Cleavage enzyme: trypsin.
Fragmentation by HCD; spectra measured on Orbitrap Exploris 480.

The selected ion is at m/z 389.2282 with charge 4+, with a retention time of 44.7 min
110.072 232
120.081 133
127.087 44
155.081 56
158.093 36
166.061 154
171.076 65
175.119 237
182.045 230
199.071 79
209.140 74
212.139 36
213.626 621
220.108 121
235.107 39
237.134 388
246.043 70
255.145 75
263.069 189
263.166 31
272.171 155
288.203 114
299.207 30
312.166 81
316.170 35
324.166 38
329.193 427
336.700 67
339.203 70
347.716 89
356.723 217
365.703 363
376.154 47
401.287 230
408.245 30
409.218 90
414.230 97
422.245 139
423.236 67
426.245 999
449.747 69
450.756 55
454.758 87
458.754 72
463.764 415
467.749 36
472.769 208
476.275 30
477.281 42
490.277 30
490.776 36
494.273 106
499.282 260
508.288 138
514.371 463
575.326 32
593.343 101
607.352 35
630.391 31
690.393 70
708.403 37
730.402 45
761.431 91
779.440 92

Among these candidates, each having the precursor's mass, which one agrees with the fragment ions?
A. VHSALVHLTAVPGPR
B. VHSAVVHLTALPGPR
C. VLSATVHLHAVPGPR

B, i.e. VHSAVVHLTALPGPR. Matched b and y ion counts: 11 for A, 15 for B and 8 for C.

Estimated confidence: firm
Fragment assignments:
426.245 y4
213.626 y4 2+
329.193 y3
463.764 b9-H2O 2+
237.134 b2
365.703 b7 2+
499.282 b10-H2O 2+
175.119 y1
110.072 immonium H
472.769 b9 2+
272.171 y2
422.245 b8 2+
508.288 b10 2+
494.273 b5
593.343 b6
409.218 y4-NH3
312.166 y3-NH3
255.145 y2-NH3
209.140 a2
339.203 int ALPG
690.393 b14 2+
423.236 int HLTA
155.081 int PG
730.402 b7
127.087 int PG-CO
324.166 b3
158.093 y1-NH3
607.352 y12-NH3 2+
575.326 b6-H2O